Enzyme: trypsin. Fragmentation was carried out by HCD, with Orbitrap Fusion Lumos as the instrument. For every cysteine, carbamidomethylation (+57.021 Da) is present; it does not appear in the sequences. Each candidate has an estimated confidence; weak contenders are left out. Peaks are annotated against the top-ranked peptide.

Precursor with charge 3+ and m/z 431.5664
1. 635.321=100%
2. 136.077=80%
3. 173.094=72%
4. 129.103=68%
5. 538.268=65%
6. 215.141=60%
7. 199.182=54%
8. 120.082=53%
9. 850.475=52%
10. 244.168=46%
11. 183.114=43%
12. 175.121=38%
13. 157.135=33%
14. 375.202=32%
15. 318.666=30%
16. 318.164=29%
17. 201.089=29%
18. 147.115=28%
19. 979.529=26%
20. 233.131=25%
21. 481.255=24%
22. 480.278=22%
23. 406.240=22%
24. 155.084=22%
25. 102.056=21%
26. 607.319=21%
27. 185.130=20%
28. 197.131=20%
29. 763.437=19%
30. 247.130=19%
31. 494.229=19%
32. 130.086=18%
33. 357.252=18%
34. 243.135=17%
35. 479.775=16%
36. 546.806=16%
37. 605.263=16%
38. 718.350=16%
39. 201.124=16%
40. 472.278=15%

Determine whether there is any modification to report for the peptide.
No, there is none to report.

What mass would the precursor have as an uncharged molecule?
(m/z − 1.00728) × 3 = 1291.677 Da.

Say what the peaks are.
{"y1 +K": 147.115, "y2 +P": 244.168, "y3 +L": 357.252, "y4 +D": 472.278, "y6 +YK": 763.437, "y7 +S": 850.475, "y8 +E": 979.529, "y9++ +I": 546.806, "b2 +AE": 201.089, "y1-H2O": 129.103, "y1-NH3": 130.086, "y8-H2O++": 481.255, "a2": 173.094, "int. SYKD": 494.229, "Imm-E": 102.056, "Imm-Y": 136.077}

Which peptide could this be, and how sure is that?
AEIESYKDLPK [0.99]

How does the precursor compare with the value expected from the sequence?
The error is +8.8 ppm, given a calculated m/z of 431.5626.

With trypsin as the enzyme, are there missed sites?
1, namely after K7.